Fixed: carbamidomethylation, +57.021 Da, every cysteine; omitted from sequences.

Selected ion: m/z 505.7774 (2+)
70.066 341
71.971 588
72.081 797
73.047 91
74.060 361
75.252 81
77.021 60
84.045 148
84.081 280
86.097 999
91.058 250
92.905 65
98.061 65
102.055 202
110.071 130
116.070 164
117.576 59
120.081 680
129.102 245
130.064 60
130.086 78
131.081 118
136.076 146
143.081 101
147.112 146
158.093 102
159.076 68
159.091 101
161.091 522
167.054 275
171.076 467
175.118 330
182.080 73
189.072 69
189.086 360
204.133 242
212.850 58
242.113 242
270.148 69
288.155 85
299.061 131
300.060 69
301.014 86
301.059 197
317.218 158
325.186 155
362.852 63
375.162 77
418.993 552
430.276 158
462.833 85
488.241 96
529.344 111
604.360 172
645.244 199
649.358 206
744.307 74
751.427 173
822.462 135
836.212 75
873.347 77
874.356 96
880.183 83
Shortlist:
1. TSAFSSLIGK (very high)
Mass error: -4.1 ppm
Explained intensity: 43%
Bond coverage: 6 of 9
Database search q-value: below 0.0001
Organism: Nitrospira moscoviensis
What each peak is:
70.066 341 n/a
71.971 588 n/a
72.081 797 n/a
73.047 91 n/a
74.060 361 a1
75.252 81 n/a
77.021 60 n/a
84.045 148 n/a
84.081 280 imm. K-NH3
86.097 999 imm. L/I
91.058 250 n/a
92.905 65 n/a
98.061 65 n/a
102.055 202 n/a
110.071 130 n/a
116.070 164 n/a
117.576 59 n/a
120.081 680 imm. F
129.102 245 y1-H2O
130.064 60 n/a
130.086 78 y1-NH3
131.081 118 n/a
136.076 146 n/a
143.081 101 n/a
147.112 146 y1
158.093 102 n/a
159.076 68 n/a
159.091 101 n/a
161.091 522 a2
167.054 275 n/a
171.076 467 b2-H2O
175.118 330 n/a
182.080 73 n/a
189.072 69 n/a
189.086 360 b2
204.133 242 y2
212.850 58 n/a
242.113 242 b3-H2O
270.148 69 n/a
288.155 85 internal SSL
299.061 131 n/a
300.060 69 n/a
301.014 86 n/a
301.059 197 n/a
317.218 158 y3
325.186 155 n/a
362.852 63 n/a
375.162 77 n/a
418.993 552 n/a
430.276 158 n/a
462.833 85 n/a
488.241 96 n/a
529.344 111 n/a
604.360 172 y6
645.244 199 n/a
649.358 206 n/a
744.307 74 n/a
751.427 173 y7
822.462 135 y8
836.212 75 n/a
873.347 77 n/a
874.356 96 n/a
880.183 83 n/a

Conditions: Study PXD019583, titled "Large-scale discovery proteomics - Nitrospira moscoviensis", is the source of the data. The sample is from Nitrospira moscoviensis. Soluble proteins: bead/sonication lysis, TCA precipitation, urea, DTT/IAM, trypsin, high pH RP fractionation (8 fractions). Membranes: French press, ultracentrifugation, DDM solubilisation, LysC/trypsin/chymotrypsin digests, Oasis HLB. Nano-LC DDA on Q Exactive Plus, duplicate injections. Experimental condition: run type: fraction series; strain: M-1; genome: NZ_CP011801.1; material: cells; medium: NOB mineral salts medium with nitrite; setting: membrane bioreactor, steady state; extract: soluble protein fraction, high pH reversed-phase fractionated; fraction: high pH fraction 8. Digestion of the proteins employed trypsin.